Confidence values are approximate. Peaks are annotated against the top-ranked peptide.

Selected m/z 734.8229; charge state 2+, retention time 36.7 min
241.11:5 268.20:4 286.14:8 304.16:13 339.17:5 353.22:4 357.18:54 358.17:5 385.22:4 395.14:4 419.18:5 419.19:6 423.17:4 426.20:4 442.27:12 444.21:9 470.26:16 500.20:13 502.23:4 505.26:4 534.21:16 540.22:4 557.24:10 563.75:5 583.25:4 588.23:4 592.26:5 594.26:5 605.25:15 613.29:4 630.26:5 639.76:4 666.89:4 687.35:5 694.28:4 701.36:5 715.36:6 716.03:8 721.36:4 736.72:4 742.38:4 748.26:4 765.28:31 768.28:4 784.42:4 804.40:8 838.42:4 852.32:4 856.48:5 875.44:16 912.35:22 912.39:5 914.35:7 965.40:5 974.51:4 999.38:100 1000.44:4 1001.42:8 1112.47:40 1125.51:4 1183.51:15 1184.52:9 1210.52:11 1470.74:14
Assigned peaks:
| m/z | ion |
|---|---|
| 304.16 | y2 +ER |
| 419.19 | y3 +D |
| 534.21 | y4 +D |
| 605.25 | y5 +A |
| 765.28 | y6 +C[Carbamidomethyl] |
| 912.35 | y7 +F |
| 999.38 | y8 +S |
| 500.20 | y8++ |
| 1112.47 | y9 +I |
| 1183.51 | y10 +A |
| 592.26 | y10++ |
| 286.14 | b3 +DGI |
| 357.18 | b4 +A |
| 470.26 | b5 +I |
| 588.23 | y5-NH3 |
| 748.26 | y6-NH3 |
| 583.25 | y10-H2O++ |
| 339.17 | b4-H2O |
| 442.27 | a5 |
Sequence: DGIAISFC[Carbamidomethyl]ADDER (confidence 0.99)
Modifications: carbamidomethylation on C8
Theoretical neutral mass: 1467.6300 Da
Precursor error: +0.8 ppm
Explained intensity: 60%
Bonds covered: 9 of 12
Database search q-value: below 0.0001
Protein match: DEAD-box ATP-dependent RNA helicase RhpA (CCNA_00878, A0A0H3C5T6)
Order not shown by the fragments: D1-I3, E12-R13

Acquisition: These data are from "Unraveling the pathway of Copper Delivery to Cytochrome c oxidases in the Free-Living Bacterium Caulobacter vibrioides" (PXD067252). Taxonomy: Caulobacter vibrioides NA1000. The protease used was trypsin. Measured on timsTOF Pro.